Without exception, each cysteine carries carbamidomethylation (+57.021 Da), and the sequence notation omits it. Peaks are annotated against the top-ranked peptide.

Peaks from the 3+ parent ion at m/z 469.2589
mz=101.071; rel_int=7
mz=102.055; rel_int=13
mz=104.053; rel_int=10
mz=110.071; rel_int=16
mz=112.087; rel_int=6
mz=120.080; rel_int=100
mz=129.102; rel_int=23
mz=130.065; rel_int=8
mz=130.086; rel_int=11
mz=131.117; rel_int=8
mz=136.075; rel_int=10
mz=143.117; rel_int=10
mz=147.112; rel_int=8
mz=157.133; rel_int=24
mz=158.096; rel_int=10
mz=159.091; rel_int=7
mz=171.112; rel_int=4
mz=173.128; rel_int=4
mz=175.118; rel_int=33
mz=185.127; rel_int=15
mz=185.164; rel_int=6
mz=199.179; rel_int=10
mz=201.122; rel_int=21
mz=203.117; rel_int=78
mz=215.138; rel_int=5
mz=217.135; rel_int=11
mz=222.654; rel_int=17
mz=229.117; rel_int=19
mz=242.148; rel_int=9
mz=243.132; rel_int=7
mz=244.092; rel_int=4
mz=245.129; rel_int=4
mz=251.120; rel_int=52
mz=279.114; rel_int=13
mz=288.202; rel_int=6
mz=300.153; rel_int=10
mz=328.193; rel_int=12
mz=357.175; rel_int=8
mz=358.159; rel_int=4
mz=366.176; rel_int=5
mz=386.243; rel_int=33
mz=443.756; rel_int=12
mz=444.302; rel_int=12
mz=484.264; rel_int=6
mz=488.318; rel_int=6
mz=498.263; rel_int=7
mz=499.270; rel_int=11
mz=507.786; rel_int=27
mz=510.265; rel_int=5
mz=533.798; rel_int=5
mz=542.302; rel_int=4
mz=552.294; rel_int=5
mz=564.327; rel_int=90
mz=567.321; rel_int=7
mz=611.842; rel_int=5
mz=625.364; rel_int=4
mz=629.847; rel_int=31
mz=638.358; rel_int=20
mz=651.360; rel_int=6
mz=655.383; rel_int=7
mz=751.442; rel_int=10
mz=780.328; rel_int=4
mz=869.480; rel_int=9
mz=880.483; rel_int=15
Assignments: 120.080 imm(F); 564.327 y9^2; 251.120 a2; 175.118 y1; 386.243 y6^2; 629.847 y10^2; 507.786 y8^2; 201.122 int LD-CO; 229.117 int LD; 222.654 y3^2; 279.114 b2; 328.193 y5-NH3^2; 443.756 y7^2; 444.302 y3; 499.270 y8-NH3^2; 217.135 int ML-CO; 104.053 imm(M); 869.480 y7-NH3; 242.148 int LQ; 357.175 int LQD; 101.071 imm(Q); 655.383 y5-NH3; 112.087 imm(R-NH3); 542.302 y4-NH3; 245.129 int ML; 244.092 int QD
Sequence: FMLQDVLDLRR
ID confidence: 99%
Also possible: none close
Calculated mass: 1404.7548 Da
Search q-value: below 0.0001
From protein: Eukaryotic translation initiation factor 4 gamma 1 (EIF4G1, A0A671XZG8)
Residues: 1095-1105
Organism: Sparus aurata
Observed mass: 1404.755 Da
Order not shown by the fragments: V6-D8, L9-R10

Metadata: Organism(s): Sparus aurata. Conditions of this sample: material: skin mucus; treatment: hypoxia. Enzymatic digestion was performed using trypsin. The measurements were made on Q Exactive.